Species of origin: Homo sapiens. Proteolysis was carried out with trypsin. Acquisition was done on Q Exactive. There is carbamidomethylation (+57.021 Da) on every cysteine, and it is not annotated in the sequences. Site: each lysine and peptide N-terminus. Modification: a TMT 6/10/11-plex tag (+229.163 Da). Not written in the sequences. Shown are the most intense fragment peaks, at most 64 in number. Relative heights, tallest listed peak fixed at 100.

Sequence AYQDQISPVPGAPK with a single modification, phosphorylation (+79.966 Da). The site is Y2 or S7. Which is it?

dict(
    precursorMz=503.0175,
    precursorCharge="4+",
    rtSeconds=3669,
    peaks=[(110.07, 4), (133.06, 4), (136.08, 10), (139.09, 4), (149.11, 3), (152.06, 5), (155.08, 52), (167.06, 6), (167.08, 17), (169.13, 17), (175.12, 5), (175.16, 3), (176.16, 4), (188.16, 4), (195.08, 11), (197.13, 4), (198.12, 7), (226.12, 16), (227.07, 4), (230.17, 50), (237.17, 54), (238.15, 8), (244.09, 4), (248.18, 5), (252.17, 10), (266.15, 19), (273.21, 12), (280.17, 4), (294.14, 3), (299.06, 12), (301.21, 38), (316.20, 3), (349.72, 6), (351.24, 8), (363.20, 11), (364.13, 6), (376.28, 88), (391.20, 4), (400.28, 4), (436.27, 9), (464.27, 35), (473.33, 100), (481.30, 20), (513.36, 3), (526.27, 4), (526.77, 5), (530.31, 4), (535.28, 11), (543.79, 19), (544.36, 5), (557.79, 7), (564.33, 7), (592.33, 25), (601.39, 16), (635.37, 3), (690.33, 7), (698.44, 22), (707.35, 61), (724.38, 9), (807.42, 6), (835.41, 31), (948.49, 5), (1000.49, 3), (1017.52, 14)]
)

Result: site S7, AYQDQIS(ph)PVPGAPK. It is S7, and not Y2, that fits b2 at 464.27, b4 at 707.35 and b5 at 835.41.

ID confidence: firm
Fragment ions:
136.08 → imm(Y)
155.08 → internal PG
169.13 → internal PV-CO
197.13 → internal PV
226.12 → internal PGA
230.17 → tag ion
237.17 → y2 2+
244.09 → internal QD
273.21 → a1
301.21 → b1
349.72 → y5 2+
364.13 → internal S(ph)PV
376.28 → y1
436.27 → a2
464.27 → b2
473.33 → y2
544.36 → y3
564.33 → a3
592.33 → b3
601.39 → y4
690.33 → b4-NH3
698.44 → y5
707.35 → b4
807.42 → a5
835.41 → b5
948.49 → b6
1017.52 → b7-H3PO4